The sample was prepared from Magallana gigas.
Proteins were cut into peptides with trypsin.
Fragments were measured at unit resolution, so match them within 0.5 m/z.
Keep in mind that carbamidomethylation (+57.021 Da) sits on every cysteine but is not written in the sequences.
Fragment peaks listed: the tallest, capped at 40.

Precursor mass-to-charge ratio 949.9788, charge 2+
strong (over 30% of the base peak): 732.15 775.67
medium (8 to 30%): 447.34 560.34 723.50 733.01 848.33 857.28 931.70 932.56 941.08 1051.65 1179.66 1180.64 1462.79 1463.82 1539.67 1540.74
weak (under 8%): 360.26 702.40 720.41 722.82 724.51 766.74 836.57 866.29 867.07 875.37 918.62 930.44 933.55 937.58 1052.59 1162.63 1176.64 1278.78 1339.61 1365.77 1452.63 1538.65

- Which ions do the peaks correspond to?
  447.34 y4+ | 560.34 y5+ +L | 723.50 y6+ +Y | 836.57 y7+ +L | 937.58 y8+ +T | 1051.65 y9+ +N | 1179.66 y10+ +Q | 1278.78 y11+ +V | 1365.77 y12+ +S | 1462.79 y13+ +P | 732.15 y13++ | 775.67 y14++ +S | 857.28 y15++ +Y | 720.41 b7+ | 848.33 b8+ +Q | 1176.64 b11+ +NTL | 1339.61 b12+ +Y | 1452.63 b13+ +L | 1162.63 y10-NH3+ | 702.40 b7-H2O+ | 941.08 p-H2O++ | 724.51 y6+ isotope | 1052.59 y9+ isotope | 1180.64 y10+ isotope | 1463.82 y13+ isotope

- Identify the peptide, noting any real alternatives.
  GEYSPSVQNTLYLTAQK (99%)

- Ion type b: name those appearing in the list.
  b7, b8, b11, b12 and b13.

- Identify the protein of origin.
  Uricase (CGI_10008964, K1PK79), residues 302 to 318; the same sequence is also encoded elsewhere (other genes: 1).